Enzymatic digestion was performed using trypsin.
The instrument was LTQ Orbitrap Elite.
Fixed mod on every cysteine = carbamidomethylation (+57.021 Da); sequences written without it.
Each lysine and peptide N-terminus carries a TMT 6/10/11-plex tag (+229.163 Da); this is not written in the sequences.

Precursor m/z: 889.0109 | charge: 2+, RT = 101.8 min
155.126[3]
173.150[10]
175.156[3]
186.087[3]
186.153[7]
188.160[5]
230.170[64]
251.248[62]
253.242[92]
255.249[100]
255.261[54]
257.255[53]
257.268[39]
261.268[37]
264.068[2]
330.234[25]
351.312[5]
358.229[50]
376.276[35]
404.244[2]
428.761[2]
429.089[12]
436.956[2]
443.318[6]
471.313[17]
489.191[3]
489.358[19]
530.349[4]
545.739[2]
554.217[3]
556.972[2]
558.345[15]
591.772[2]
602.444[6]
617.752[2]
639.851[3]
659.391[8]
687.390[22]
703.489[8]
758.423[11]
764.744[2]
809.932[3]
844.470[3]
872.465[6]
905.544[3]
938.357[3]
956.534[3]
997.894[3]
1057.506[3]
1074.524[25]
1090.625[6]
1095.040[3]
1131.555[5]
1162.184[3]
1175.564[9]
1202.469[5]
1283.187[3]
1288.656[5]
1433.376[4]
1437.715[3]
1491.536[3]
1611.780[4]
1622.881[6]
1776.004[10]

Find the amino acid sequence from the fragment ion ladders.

The precursor ion at m/z 889.0109 carries charge 2+, so its neutral mass is 1776.007 Da.

Reading the y ions from the C-terminus, with water plus a proton (19.018) as the start:
y1 376.276: +357.258 = K(+229.16)
y2 489.358: +113.082 = L/I
y3 602.444: +113.086 = L/I
y4 703.489: +101.045 = T
y6 905.544: +202.055 = a gap that fits D + S (order open)
y8 1090.625: +185.081 = a gap that fits A + N, or G + Q (order open)
MH+ exceeds the last y ion by 686.39, corresponding to residues not identified by this step

b series read N-terminus first; origin at a proton (1.007):
b1 358.229: +357.222 = Q with the terminal +229.16
b2 471.313: +113.084 = L/I
b3 558.345: +87.032 = S
b4 687.390: +129.045 = E
b5 758.423: +71.033 = A
b6 872.465: +114.042 = N
b8 1074.524: +202.059 = a gap that fits A + M, or D + S (order open)
b9 1175.564: +101.040 = T
b10 1288.656: +113.092 = L/I
Subtracting water and the last b ion from MH+: 470.35 = a gap that fits K(+229.16) + L/I (order open)

Reading, N- to C-terminus: QLSEAN(202.059 Da)TLLK (unresolved stretches are given as masses). Each L may be isoleucine.

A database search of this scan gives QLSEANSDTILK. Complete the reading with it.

- SD: calculated 202.059, observed 202.059
Peptide mass: 1776.003 Da (calculated).

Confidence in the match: high, 99%
Assigned peaks:
whole tag 230.170
a1+ 330.234
b1+ 358.229
y1+ 376.276
a2+ 443.318
b2+ 471.313
y2+ 489.358
a3+ 530.349
b3+ 558.345
y3+ 602.444
a4+ 659.391
b4+ 687.390
y4+ 703.489
b5+ 758.423
a6+ 844.470
b6+ 872.465
y6+ 905.544
b8-NH3+ 1057.506
b8+ 1074.524
y8+ 1090.625
b9+ 1175.564
b10+ 1288.656